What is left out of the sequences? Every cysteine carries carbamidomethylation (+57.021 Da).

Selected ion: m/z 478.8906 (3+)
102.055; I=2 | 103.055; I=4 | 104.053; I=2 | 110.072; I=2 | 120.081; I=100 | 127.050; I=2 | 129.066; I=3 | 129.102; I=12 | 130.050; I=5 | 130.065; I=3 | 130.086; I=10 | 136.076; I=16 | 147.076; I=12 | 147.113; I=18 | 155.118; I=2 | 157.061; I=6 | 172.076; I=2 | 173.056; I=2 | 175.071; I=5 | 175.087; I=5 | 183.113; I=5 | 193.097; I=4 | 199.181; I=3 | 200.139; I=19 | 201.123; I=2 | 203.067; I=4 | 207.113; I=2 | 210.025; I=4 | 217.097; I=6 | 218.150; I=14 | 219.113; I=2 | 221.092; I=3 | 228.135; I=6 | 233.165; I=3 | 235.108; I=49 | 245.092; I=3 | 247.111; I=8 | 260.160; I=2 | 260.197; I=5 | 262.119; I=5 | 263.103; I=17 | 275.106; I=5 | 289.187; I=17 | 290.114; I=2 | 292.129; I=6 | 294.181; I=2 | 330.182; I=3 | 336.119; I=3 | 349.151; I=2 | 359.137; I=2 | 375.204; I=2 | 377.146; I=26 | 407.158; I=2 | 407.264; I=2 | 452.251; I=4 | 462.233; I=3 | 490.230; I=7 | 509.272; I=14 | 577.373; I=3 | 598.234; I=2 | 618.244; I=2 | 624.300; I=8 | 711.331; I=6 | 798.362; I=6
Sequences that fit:
  DFNLFSSDGYAAK	0.99
Error: +2.5 ppm | Matched intensity: 82% | Backbone bonds with an ion: 11 of 12 | Measured neutral mass: 1433.650 Da | Order not shown by the fragments: D1-F2
Labelled peaks:
m/z 120.081: Imm-F
m/z 129.102: y1-H2O+
m/z 130.086: y1-NH3+
m/z 136.076: Imm-Y
m/z 147.076: internal SS-CO
m/z 147.113: y1+
m/z 157.061: internal SS-H2O
m/z 173.056: internal DG
m/z 175.071: internal SS
m/z 193.097: internal GY-CO
m/z 200.139: y2-H2O+
m/z 201.123: y2-NH3+
m/z 203.067: internal SD
m/z 218.150: y2+
m/z 221.092: internal GY
m/z 228.135: internal NL
m/z 235.108: a2+
m/z 245.092: b2-H2O+
m/z 262.119: internal FN
m/z 263.103: b2+
m/z 289.187: y3+
m/z 292.129: internal GYA
m/z 336.119: internal DGY
m/z 349.151: a3+
m/z 359.137: b3-H2O+
m/z 375.204: internal FNL
m/z 377.146: b3+
m/z 407.158: internal DGYA
m/z 452.251: y4+
m/z 462.233: a4+
m/z 490.230: b4+
m/z 509.272: y5+
m/z 624.300: y6+
m/z 711.331: y7+
m/z 798.362: y8+

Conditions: Proteins were digested with trypsin. Fragment spectra were generated by HCD and measured on Q Exactive.